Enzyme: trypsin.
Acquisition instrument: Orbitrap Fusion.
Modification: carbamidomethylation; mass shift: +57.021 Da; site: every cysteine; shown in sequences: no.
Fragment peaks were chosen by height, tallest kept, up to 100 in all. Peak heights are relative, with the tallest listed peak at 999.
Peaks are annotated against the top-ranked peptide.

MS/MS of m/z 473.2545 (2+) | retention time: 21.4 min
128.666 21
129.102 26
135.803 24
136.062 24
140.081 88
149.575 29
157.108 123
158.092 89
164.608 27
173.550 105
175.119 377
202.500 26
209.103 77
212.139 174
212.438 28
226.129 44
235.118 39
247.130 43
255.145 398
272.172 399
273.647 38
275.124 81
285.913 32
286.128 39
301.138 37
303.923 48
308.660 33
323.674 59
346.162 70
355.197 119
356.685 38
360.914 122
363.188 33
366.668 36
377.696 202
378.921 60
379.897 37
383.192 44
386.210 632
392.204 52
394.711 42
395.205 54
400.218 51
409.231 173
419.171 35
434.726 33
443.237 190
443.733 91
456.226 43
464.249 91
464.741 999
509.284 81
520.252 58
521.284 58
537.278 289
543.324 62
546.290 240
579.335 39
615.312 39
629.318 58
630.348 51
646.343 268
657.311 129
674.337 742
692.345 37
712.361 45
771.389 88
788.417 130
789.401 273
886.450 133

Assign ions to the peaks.
mz,ion
157.108,y1-H2O
158.092,y1-NH3
175.119,y1
235.118,int HP
247.130,int HH-CO
255.145,y2-NH3
272.172,y2
273.647,y4++
275.124,int HH
383.192,b4-NH3
392.204,y3-NH3
400.218,b4
409.231,y3
464.249,precursor-H2O++
464.741,precursor-NH3++
509.284,a5
520.252,b5-NH3
537.278,b5
546.290,y4
646.343,a6
657.311,b6-NH3
674.337,b6
771.389,b7

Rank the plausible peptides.
* TLGQHHPR, 0.90